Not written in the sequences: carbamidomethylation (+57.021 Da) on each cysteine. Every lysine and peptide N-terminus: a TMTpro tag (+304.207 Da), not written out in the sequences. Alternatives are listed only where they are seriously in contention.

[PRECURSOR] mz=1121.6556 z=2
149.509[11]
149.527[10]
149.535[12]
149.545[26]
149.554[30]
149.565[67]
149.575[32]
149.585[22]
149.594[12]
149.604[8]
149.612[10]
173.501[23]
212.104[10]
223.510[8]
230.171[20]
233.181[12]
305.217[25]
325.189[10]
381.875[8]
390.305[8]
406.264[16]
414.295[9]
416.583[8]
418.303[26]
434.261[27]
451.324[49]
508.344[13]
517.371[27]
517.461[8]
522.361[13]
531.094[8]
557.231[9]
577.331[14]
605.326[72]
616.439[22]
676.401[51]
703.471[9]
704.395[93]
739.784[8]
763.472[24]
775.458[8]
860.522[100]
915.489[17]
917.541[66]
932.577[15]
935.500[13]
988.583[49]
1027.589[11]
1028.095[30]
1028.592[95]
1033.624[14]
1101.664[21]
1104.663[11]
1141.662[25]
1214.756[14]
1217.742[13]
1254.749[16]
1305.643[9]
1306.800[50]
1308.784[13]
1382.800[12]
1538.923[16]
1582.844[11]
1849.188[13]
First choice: EGNVPNIIIAGPPGTGK
Certainty: very strong
Other candidates: none
Mods: only the fixed ones; Chemical formula: C88[13C]14H170N22[15N]4O29; Calculated monoisotopic mass: 2241.2978 Da; Protein match: Replication factor C subunit 2 (Rfc2, Q9WUK4); Residues: 61-77; Neutral mass: 2241.297 Da
Matched peaks: 212.104 = int. PN, 305.217 = tag ion, 325.189 = int. PNI, 406.264 = a(1), 434.261 = b(1), 451.324 = y(1), 508.344 = y(2), 577.331 = a(3), 605.326 = b(3), 676.401 = a(4), 704.395 = b(4), 763.472 = y(5), 860.522 = y(6), 915.489 = b(6), 917.541 = y(7), 988.583 = y(8), 1101.664 = y(9), 1141.662 = b(8), 1214.756 = y(10), 1254.749 = b(9), 1382.800 = b(11), 1538.923 = y(13)

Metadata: Sample from Mus musculus. Protein cleavage by trypsin. Instrument: Orbitrap Fusion; fragmentation: HCD.